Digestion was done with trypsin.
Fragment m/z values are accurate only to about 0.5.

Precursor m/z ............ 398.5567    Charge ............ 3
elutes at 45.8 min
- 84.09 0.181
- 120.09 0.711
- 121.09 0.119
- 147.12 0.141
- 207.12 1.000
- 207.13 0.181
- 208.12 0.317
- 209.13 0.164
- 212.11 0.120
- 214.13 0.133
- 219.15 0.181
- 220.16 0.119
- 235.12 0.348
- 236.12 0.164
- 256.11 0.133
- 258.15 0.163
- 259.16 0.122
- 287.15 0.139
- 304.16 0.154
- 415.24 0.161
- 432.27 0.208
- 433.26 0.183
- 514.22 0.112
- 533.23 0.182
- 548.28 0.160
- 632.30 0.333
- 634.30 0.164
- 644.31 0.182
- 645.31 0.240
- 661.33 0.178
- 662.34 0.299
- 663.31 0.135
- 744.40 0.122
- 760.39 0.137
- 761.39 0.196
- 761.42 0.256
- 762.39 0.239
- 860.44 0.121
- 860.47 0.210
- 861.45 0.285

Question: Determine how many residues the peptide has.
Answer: The peptide is 11 residues long.

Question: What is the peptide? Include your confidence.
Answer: TKTTTQTIDGK
Posterior probability: 99%
Also possible: n/a

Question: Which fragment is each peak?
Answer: 147.12 is y1, 212.11 is b2-H2O, 258.15 is b5-H2O++ or y5-H2O++, 415.24 is b4-NH3 or y4-NH3, 432.27 is y4 or b4, 533.23 is y5 or b5, 644.31 is y6-NH3 or b6-NH3, 661.33 is y6 or b6, 744.40 is b7-H2O or y7-H2O, 762.39 is y7 or b7

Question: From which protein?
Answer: Outer membrane beta-barrel protein (C2842_06455, A0AAC8SBB3, Helicobacter pylori), residues 224 to 234; number of other genes with the same peptide: 4.

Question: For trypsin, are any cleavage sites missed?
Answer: 1, located after K2.